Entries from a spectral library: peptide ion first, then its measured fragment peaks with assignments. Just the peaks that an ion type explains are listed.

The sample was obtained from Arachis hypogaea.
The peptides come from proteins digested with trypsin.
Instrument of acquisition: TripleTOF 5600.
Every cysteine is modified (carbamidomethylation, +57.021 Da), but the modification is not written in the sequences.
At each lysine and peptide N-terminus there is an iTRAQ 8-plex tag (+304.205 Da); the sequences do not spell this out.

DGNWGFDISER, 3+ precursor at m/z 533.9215
    158.0907=624 (y1-NH3)
    159.0918=9999 (immonium W)
    175.1163=2702 (y1)
    177.1015=1557 (internal-GF-CO)
    183.1111=540 (internal-IS-H2O)
    189.0877=1049 (internal-SE-CO)
    201.1233=1802 (internal-IS)
    205.0968=779 (internal-GF)
    217.0840=1446 (internal-SE)
    229.1202=696 (internal-DI)
    263.1055=543 (internal-FD)
    304.1621=345 (y2)
    305.2107=741 (whole tag)
    320.1267=1365 (internal-GFD)
    374.1667=2261 (y3-NH3)
    391.1933=2846 (y3)
    420.2378=5410 (b1)
    477.2587=1296 (b2)
    486.2734=310 (y4-H2O)
    504.2782=3213 (y4)
    563.3040=898 (a3)
    573.2900=408 (b3-H2O)
    591.3032=6576 (b3)
    602.2811=316 (y5-NH3)
    619.3068=4968 (y5)
    766.3799=1095 (y6)
    777.3755=641 (b4)
    805.3841=501 (y7-H2O)
    817.3832=1577 (b5-NH3)
    823.4087=2519 (y7)
    834.4120=391 (b5)
    1009.4609=423 (y8)
Probability: 0.99

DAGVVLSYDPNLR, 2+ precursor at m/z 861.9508
    175.1198=409 (y1)
    212.1040=325 (internal-PN)
    305.2162=101 (whole tag)
    325.1900=211 (internal-PNL)
    385.2257=137 (y3-NH3)
    420.2367=1565 (b1)
    481.2869=113 (y4-H2O)
    482.2811=367 (y4-NH3)
    491.2716=449 (b2)
    499.2996=6201 (y4)
    548.2970=685 (b3)
    614.3281=126 (y5)
    647.3609=1122 (b4)
    746.4343=472 (b5)
    859.5222=218 (b6)
    864.4332=209 (y7)
    946.5300=131 (b7)
    977.5018=302 (y8)
    1076.5671=386 (y9)
    1224.6299=1327 (b9)
    1232.6620=288 (y11)
    1303.6907=754 (y12)
    1304.7103=173 (y12 M+1)
    1418.6964=424 (b11-NH3)
    1722.9266=9999 (precursor)
Probability: 0.99

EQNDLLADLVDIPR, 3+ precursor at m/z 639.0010
    175.1136=2379 (y1)
    255.1480=2196 (y2-NH3)
    272.1658=2086 (y2)
    300.1567=1377 (internal-LAD)
    305.2097=2627 (whole tag)
    368.2279=725 (y3-NH3)
    385.2584=4975 (y3)
    406.2573=718 (a1)
    434.2645=2851 (b1)
    500.2777=2182 (y4)
    562.3227=3200 (b2)
    581.3628=654 (y5-H2O)
    599.3618=2885 (y5)
    676.3484=1012 (b3)
    694.4243=1010 (y6-H2O)
    712.4484=1306 (y6)
    773.3605=723 (b4-H2O)
    774.3481=1163 (b4-NH3)
    791.3798=9999 (b4)
    827.4478=2220 (y7)
    881.4386=759 (y8-NH3)
    898.4965=4658 (y8)
    904.4766=3215 (b5)
    1011.6074=900 (y9)
    1017.5573=868 (b6)
    1203.6600=798 (b8)
Probability: 0.99

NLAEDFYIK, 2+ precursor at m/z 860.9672
    136.0750=605 (immonium Y)
    305.2113=673 (whole tag)
    419.2540=1232 (b1)
    451.3101=1866 (y1)
    504.3441=299 (a2)
    532.3387=394 (b2)
    564.3984=435 (y2)
    603.3828=554 (b3)
    727.4739=245 (y3)
    732.4163=368 (b4)
    847.4550=634 (b5)
    851.9704=444 (precursor-H2O²⁺)
    874.5203=637 (y4)
    994.4977=843 (b6)
    1118.6057=401 (y6)
    1140.5712=271 (b7-NH3)
    1157.5684=435 (b7)
    1158.5898=468 (b7 M+1)
    1189.6250=355 (y7)
    1270.6989=275 (b8)
    1302.7300=237 (y8)
    1720.9508=9999 (precursor)
Probability: 0.99

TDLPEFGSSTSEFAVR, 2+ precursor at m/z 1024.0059
    175.1178=297 (y1)
    305.2075=213 (whole tag)
    406.2554=140 (b1)
    492.3014=324 (y4)
    503.2599=107 (b2-H2O)
    521.2900=1505 (b2)
    606.3990=178 (a3)
    616.3702=190 (b3-H2O)
    634.3716=980 (b3)
    731.4035=103 (b4)
    860.4833=132 (b5)
    983.4814=101 (y9)
    1015.0195=278 (precursor-H2O²⁺)
    1040.5061=265 (y10)
    1187.5437=146 (y11)
    1188.5643=146 (y11 M+1)
    1316.6257=116 (y12)
    1395.6545=251 (y13-H2O)
    1413.6304=787 (y13)
    2047.0201=9999 (precursor)
Probability: 0.99

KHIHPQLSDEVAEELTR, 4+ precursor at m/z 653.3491
    110.0720=9999 (immonium H)
    158.0903=2431 (y1-NH3)
    175.1259=3081 (y1)
    276.1614=2419 (y2)
    305.2053=4047 (whole tag)
    330.1293=2135 (internal-AEE)
    339.2023=1645 (internal-PQL)
    369.2497=3081 (b1²⁺)
    389.2617=2368 (y3)
    437.7842=8085 (b2²⁺)
    450.6134=1891 (b6³⁺)
    488.3099=1308 (b7³⁺)
    518.3062=5048 (y4)
    598.6720=2175 (b10³⁺)
    647.3273=5331 (y5)
    675.4255=1483 (b6²⁺)
    718.3680=7831 (y6)
    737.5219=2019 (b1)
    775.4905=1307 (b8²⁺)
    817.4232=1645 (y7)
    946.4746=2112 (y8)
    987.6486=3069 (b3)
    1061.4971=1778 (y9)
    1124.7207=5244 (b4)
    1148.5675=2824 (y10)
    1261.6204=2124 (y11)
    1305.7202=3830 (precursor²⁺)
    1664.9584=3586 (b9)
Probability: 0.99